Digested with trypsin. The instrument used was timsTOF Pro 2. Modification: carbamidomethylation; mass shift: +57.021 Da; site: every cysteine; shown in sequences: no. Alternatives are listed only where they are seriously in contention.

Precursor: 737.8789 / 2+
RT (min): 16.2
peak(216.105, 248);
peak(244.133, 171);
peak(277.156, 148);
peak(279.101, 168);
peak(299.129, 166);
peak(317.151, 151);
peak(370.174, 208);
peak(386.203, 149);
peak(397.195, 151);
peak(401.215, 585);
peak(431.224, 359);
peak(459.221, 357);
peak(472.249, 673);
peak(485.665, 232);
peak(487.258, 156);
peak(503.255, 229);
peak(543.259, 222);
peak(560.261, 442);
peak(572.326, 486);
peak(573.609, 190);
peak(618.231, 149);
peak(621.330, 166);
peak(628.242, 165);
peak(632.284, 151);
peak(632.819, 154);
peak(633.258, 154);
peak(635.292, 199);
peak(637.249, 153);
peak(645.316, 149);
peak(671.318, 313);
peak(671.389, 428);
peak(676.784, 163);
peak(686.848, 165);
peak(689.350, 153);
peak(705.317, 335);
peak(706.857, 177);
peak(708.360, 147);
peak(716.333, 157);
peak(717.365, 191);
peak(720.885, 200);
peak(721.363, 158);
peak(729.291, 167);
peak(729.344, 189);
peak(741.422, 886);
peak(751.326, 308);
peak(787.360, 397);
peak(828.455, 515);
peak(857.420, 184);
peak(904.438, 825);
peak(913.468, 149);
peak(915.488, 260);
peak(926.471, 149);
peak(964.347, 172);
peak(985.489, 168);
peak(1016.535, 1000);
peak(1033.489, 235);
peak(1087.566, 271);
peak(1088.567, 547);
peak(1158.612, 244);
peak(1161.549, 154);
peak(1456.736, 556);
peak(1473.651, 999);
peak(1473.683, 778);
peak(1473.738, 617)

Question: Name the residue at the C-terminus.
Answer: It is arginine (R).

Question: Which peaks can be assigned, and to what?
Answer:
m/z 401.215: y3+ +PER
m/z 472.249: y4+ +A
m/z 741.422: y7+ +AVV
m/z 828.455: y8+ +S
m/z 915.488: y9+ +S
m/z 1016.535: y10+ +T
m/z 1087.566: y11+ +A
m/z 1158.612: y12+ +A
m/z 317.151: b3+ +SQT
m/z 459.221: b5+ +AA
m/z 560.261: b6+ +T
m/z 904.438: b10+
m/z 621.330: y13-H2O++
m/z 370.174: b4-H2O+
m/z 716.333: b8-H2O+
m/z 787.360: b9-H2O+
m/z 985.489: b11-H2O+
m/z 431.224: a5+

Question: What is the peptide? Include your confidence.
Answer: SQTAATSSAVVAPER
Match probability: 99%
Competing matches: -

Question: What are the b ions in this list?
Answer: b3, b5, b6 and b10.

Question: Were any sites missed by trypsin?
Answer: No missed cleavages.

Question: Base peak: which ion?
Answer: Identity of m/z 1016.535: y10+ - the last 10 residues (TSSAVVAPER), charge 1+.

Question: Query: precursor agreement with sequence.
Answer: The mass error is +0.6 ppm, as the calculated m/z is 737.8784.